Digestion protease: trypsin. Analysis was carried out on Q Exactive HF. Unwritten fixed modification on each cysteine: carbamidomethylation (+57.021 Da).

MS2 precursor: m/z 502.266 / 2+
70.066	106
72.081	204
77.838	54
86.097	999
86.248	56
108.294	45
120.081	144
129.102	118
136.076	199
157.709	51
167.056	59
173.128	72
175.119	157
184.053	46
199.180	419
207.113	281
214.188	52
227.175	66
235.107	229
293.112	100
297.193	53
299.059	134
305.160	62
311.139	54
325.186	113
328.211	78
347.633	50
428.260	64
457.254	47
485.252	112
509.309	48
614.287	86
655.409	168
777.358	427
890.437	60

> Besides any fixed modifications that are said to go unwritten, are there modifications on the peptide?
No, none.

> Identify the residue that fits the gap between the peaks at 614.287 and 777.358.
gap=163.071; residue=tyrosine (Y); residue mass=163.063

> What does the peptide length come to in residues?
It has 7 residues.

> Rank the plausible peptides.
  LIYEYFR: very high, 99%

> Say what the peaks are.
86.097 (imm. L/I); 120.081 (imm. F); 136.076 (imm. Y); 175.119 (y1); 199.180 (a2); 227.175 (b2); 293.112 (YE internal); 305.160 (y2-NH3); 311.139 (YF internal); 485.252 (y3); 614.287 (y4); 777.358 (y5); 890.437 (y6)

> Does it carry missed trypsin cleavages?
There are none.

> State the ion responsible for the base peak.
Ion: imm. L/I. m/z: 86.097. Corresponds to the immonium ion of leucine or isoleucine.

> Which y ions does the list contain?
y1, y3, y4, y5 and y6.

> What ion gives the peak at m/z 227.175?
m/z 227.175 is labelled b2, which refers to the first 2 residues (LI), charge 1+.